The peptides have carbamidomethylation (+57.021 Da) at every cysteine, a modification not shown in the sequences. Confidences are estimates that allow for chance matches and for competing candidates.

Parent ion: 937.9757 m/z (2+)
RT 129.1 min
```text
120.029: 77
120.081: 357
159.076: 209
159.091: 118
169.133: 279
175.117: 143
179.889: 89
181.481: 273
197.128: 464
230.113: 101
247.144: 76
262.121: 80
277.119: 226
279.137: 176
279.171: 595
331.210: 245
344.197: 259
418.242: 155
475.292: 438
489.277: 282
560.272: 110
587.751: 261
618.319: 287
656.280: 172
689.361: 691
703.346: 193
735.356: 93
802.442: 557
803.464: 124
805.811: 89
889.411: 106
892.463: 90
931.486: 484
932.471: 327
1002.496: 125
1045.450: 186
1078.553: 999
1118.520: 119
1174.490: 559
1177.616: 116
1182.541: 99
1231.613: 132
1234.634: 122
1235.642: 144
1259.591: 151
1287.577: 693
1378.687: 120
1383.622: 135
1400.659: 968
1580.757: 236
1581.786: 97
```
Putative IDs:
#1 NFAADHFNQEILPVFL - 90%
Modified residues: none
Calculated monoisotopic mass: 1873.9363 Da
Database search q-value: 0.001
Neutral mass: 1873.937 Da
Peaks accounted for: {"1400.659": "b(12)", "1287.577": "b(11)", "279.171": "y(2)", "1174.490": "b(10)", "475.292": "y(4)", "120.081": "immonium F", "587.751": "b(10)(2+)", "344.197": "int. PVF", "1045.450": "b(9)", "656.280": "b(6)", "262.121": "b(2)"}

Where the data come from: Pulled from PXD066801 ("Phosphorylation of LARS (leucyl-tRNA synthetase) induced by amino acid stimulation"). Species of origin: Homo sapiens. The sample: strain: HEK293T; material: cells; genotype: overexpression of FLAG-tagged LARS; extract: anti-FLAG affinity purification, in-gel digest of LARS band. The digest was prepared with trypsin. Instrument used: Orbitrap Eclipse.